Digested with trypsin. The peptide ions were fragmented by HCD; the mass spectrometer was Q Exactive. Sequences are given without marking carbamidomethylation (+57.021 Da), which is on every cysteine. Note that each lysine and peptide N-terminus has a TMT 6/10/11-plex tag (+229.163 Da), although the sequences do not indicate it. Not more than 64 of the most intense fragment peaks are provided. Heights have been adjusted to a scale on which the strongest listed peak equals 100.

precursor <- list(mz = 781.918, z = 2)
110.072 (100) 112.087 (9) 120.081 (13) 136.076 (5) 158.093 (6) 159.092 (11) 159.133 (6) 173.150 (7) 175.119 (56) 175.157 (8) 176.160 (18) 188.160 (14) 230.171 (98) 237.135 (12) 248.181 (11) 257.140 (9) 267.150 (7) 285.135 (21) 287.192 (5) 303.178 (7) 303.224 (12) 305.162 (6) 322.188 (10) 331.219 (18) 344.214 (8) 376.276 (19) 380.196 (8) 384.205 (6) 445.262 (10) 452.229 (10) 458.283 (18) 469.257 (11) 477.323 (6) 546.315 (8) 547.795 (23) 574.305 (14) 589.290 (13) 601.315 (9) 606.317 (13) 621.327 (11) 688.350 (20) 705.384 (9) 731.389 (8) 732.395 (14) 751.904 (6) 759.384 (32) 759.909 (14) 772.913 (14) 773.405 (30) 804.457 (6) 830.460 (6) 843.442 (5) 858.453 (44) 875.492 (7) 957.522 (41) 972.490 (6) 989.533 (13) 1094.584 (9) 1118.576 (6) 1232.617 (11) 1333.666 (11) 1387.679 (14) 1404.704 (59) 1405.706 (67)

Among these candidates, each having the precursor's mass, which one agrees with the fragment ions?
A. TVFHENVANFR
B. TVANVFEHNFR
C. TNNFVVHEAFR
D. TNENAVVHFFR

The answer is D, TNENAVVHFFR.

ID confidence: 99%
Peaks accounted for: 110.072 is imm. H, 112.087 is imm. R-NH3, 120.081 is imm. F, 158.093 is y1-NH3, 175.119 is y1, 230.171 is cleaved tag, 237.135 is internal-VH, 257.140 is internal-HF-CO, 285.135 is internal-HF, 303.224 is a1, 305.162 is y2-NH3, 322.188 is y2, 331.219 is b1, 384.205 is internal-VHF, 445.262 is b2, 452.229 is y3-NH3, 469.257 is y3, 546.315 is a3, 547.795 is b8++, 574.305 is b3, 589.290 is y4-NH3, 606.317 is y4, 621.327 is b9++, 688.350 is b4, 705.384 is y5, 731.389 is a5, 759.384 is b5, 772.913 is p-H2O++, 773.405 is p-NH3++, 804.457 is y6, 830.460 is a6, 858.453 is b6, 875.492 is y7, 957.522 is b7, 989.533 is y8, 1094.584 is b8, 1118.576 is y9, 1232.617 is y10